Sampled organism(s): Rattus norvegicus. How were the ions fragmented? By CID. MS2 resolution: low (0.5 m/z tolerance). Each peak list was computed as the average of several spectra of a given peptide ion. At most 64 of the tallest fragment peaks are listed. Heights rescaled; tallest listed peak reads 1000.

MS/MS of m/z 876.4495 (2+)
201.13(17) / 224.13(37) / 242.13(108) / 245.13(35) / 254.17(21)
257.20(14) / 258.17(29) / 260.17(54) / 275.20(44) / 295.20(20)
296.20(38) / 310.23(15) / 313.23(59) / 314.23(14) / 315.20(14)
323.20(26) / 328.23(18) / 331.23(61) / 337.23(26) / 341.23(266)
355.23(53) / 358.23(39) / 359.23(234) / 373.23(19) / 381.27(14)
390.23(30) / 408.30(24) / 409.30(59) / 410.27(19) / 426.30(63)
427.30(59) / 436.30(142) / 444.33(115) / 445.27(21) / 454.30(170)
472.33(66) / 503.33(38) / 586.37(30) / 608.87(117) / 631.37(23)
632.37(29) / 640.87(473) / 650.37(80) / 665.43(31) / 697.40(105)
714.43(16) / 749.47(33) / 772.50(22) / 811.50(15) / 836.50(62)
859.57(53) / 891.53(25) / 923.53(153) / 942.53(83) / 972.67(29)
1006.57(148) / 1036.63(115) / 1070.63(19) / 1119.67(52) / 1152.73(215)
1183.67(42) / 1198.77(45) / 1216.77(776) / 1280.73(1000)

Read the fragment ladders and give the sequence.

A precursor at m/z 876.4495 with charge 2+ means a neutral mass of 1750.884 Da.

y ions in order from the C-terminus, measured from water plus a proton (19.018):
y2 275.20: +256.18 = perhaps K/Q + K/Q
y3 390.23: +115.03 = D
y4 503.33: +113.10 = L/I
y5 650.37: +147.04 = perhaps F, or M(+15.99)
y6 749.47: +99.10 = V
y7 836.50: +87.03 = S
y8 923.53: +87.03 = S
y9 1036.63: +113.10 = L/I
y10 1183.67: +147.04 = perhaps F, or M(+15.99)
y11 1280.73: +97.06 = P
Intact peptide (MH+) less the final y ion: 471.16 = a gap that this step does not resolve

b ions: N-terminus first, starting mass one proton (1.007):
b 260.17: +259.16 = a gap (could be C + R, or K/Q + M, in either order)
b 359.23: +99.06 = V
b 472.33: +113.10 = L/I

Putting the steps together: [gap 259.16]VLP[gap 147.04]LSSV[gap 147.04]LD[gap 256.18]. This is not a full sequence. Read L as L or I.

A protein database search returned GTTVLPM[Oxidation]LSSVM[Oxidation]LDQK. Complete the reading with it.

GTT weighs 259.117, for the gap of 259.16.
M[Oxidation] weighs 147.035, for the gap of 147.04.
M[Oxidation] weighs 147.035, for the gap of 147.04.
QK weighs 256.154, for the gap of 256.18.
Peptide mass: 1750.885 Da (calculated).

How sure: almost certain, 99%
Peak assignments: {"y2+": 275.20, "y3+": 390.23, "y4+": 503.33, "y5+": 650.37, "y6+": 749.47, "y7+": 836.50, "y8+": 923.53, "y9+": 1036.63, "y10+": 1183.67, "y11+": 1280.73, "y11++": 640.87, "y12++": 697.40, "b3+": 260.17, "b4+": 359.23, "b5+": 472.33, "y2-H2O+": 257.20, "y2-NH3+": 258.17, "y3-NH3+": 373.23, "y5-H2O+": 632.37, "b3-H2O+": 242.13, "b4-H2O+": 341.23, "b5-H2O+": 454.30, "b8-H2O+": 811.50, "a4+": 331.23, "a5+": 444.33}